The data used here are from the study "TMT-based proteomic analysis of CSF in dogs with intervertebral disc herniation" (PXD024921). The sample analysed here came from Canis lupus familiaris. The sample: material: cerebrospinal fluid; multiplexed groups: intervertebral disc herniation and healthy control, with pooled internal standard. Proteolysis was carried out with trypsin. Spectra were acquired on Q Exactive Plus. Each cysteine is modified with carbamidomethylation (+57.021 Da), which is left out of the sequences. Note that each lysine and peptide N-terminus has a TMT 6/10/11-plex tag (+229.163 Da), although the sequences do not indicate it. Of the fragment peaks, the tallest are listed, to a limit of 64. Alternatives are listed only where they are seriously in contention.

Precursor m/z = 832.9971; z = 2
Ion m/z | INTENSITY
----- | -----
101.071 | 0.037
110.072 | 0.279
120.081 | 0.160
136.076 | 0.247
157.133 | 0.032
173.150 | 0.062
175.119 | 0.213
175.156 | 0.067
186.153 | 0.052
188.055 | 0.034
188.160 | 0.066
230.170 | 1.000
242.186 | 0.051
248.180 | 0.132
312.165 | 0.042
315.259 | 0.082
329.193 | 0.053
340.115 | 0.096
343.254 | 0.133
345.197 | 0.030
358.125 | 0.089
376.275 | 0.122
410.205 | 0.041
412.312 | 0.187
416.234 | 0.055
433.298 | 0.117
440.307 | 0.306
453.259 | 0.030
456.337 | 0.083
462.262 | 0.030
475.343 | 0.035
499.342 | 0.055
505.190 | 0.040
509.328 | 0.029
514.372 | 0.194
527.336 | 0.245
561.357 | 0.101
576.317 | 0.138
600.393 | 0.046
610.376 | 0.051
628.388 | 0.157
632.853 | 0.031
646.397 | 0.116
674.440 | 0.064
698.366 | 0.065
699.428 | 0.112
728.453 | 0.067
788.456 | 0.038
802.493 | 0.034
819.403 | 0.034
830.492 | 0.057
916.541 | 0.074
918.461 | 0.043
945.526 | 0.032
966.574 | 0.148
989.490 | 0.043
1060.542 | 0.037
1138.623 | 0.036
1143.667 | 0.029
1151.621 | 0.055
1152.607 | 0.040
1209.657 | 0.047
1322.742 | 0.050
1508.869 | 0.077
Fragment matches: [(175.12, "y(1) +R"), (514.37, "y(4) +LLL"), (966.57, "y(8)"), (1138.62, "y(10) +GD"), (1209.66, "y(11) +A"), (1322.74, "y(12) +L"), (343.25, "b(1) +L"), (456.34, "b(2) +L"), (699.43, "b(5) +AGD"), (462.26, "b(7)(2+) +HS"), (1151.62, "b(9) +ID"), (576.32, "b(9)(2+)"), (632.85, "b(10)(2+) +L"), (453.26, "b(7)-H2O(2+)"), (315.26, "a(1)"), (110.07, "immonium H"), (230.17, "cleaved tag")]
Sequence: LLAGDHSIDLLLR, probability 99%
Modified residues: only the fixed ones | Molecular formula: C72[13C]4H130N19[15N]O21 | Intensity explained: 42% | Bonds covered: 8 of 12 | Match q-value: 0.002 | From protein: SPARC (SPARCL1, A0A8P0PH25) | Organism: Canis lupus | Measured neutral mass: 1663.980 Da